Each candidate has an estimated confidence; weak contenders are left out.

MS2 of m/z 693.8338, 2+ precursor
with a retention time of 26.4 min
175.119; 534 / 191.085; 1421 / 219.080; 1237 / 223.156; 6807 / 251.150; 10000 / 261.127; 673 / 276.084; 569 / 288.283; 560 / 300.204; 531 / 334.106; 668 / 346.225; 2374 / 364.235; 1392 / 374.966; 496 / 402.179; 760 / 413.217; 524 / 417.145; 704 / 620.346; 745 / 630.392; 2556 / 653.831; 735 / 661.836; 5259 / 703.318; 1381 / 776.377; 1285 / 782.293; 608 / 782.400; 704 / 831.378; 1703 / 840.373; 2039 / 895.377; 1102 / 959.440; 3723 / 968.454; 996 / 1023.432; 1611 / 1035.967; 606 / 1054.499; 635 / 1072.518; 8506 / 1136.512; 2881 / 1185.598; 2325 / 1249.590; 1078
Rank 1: HLIQQC[Carbamidomethyl]STPM[Oxidation]R, 99%
Mods: carbamidomethylation on C6 and oxidation on M10
Theoretical neutral mass: 1385.6544 Da
Precursor error: -1.0 ppm
Backbone bonds with an ion: 7 of 10
Species: Entamoeba histolytica
Precursor neutral mass: 1385.653 Da
Labelled peaks: 251.150 -> b2+; 1072.518 -> y9-CH4SO+; 223.156 -> a2+; 661.836 -> parent-CH4SO++; 959.440 -> y8-CH4SO+; 1136.512 -> y9+; 346.225 -> b3-H2O+; 1185.598 -> y10-CH4SO+; 831.378 -> y7-CH4SO+; 1023.432 -> y8+; 364.235 -> b3+; 703.318 -> y6-CH4SO+; 895.377 -> y7+; 1249.590 -> y10+; 968.454 -> b8+; 402.179 -> y3-NH3+; 620.346 -> b5+; 175.119 -> y1+

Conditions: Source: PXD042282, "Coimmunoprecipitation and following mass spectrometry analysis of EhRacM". The sample comes from Entamoeba histolytica HM-1:IMSS. DSP crosslinking, anti-HA agarose immunoprecipitation, HA-peptide elution; SP3 cleanup, reduction/alkylation, on-bead trypsin digestion; nanoLC C18 reverse-phase, Orbitrap Fusion Lumos DDA with HCD; Mascot/Scaffold search. Recorded for this sample: strain: HM-1:IMSS; material: trophozoites; genotype: HA-EhRacM overexpression; treatment: DSP crosslinking; medium: BIS medium; extract: anti-HA co-immunoprecipitation eluate. For digestion, trypsin was used. The instrument in this experiment was Orbitrap Fusion Lumos.